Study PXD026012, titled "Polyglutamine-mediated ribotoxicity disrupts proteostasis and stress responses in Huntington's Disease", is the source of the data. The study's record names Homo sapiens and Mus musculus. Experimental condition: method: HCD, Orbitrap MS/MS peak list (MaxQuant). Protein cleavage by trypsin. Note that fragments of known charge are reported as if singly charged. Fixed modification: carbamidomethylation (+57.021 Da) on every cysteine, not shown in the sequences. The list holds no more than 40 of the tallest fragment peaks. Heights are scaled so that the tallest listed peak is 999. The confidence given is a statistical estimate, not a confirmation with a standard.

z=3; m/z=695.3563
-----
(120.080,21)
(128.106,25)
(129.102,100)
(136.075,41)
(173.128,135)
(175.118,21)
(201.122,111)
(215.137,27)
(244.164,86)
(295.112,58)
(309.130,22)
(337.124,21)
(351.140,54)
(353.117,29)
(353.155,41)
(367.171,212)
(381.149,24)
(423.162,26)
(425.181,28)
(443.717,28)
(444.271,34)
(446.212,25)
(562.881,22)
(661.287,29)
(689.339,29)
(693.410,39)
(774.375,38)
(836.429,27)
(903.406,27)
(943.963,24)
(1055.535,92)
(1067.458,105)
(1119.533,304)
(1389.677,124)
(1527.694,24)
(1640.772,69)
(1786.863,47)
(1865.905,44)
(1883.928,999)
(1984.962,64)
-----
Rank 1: VTPDSDKNKTYSVEYLPK - strong
Modifications: none
Formula: C93H146N22O32
Theoretical neutral mass: 2083.0474 Da
Error: -0.1 ppm
Matched intensity: 51%
Cleavages seen: 5 of 17
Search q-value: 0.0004
Annotation: y2 (244.164), y14++ (836.429), y15 (1786.863), y16 (1883.928), y17 (1984.962), b2 (201.122), y1-H2O (129.102), y16-H2O (1865.905), a2 (173.128), Imm-Y (136.075)